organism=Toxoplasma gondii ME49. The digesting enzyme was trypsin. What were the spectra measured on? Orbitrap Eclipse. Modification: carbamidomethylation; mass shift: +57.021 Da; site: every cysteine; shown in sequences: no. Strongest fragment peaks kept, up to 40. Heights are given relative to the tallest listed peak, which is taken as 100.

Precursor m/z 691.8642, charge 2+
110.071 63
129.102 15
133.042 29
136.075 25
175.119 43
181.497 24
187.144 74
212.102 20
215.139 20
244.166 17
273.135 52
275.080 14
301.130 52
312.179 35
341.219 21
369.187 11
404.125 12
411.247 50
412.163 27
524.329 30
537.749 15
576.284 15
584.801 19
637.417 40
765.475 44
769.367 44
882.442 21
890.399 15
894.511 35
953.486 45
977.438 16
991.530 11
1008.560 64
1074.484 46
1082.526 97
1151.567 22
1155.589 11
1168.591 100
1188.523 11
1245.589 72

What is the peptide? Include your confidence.
TLCNEQLIVHR - 0.99

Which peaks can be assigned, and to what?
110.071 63 imm H
129.102 15 ?
133.042 29 imm C(cam)
136.075 25 ?
175.119 43 y1
181.497 24 ?
187.144 74 a2
212.102 20 ?
215.139 20 b2
244.166 17 ?
273.135 52 ?
275.080 14 internal CN
301.130 52 ?
312.179 35 y2
341.219 21 ?
369.187 11 ?
404.125 12 internal CNE
411.247 50 y3
412.163 27 ?
524.329 30 y4
537.749 15 ?
576.284 15 y9-NH3²⁺
584.801 19 y9²⁺
637.417 40 y5
765.475 44 y6
769.367 44 ?
882.442 21 ?
890.399 15 ?
894.511 35 y7
953.486 45 ?
977.438 16 ?
991.530 11 y8-NH3
1008.560 64 y8
1074.484 46 ?
1082.526 97 ?
1151.567 22 y9-NH3
1155.589 11 ?
1168.591 100 y9
1188.523 11 ?
1245.589 72 ?

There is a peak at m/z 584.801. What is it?
The ion observed at m/z 584.801 is y9²⁺. It represents the last 9 residues (CNEQLIVHR), charge 2+.

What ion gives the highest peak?
m/z 1168.591 = y9; the last 9 residues (CNEQLIVHR), charge 1+.

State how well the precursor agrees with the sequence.
Computed m/z 691.8641, giving +0.2 ppm error.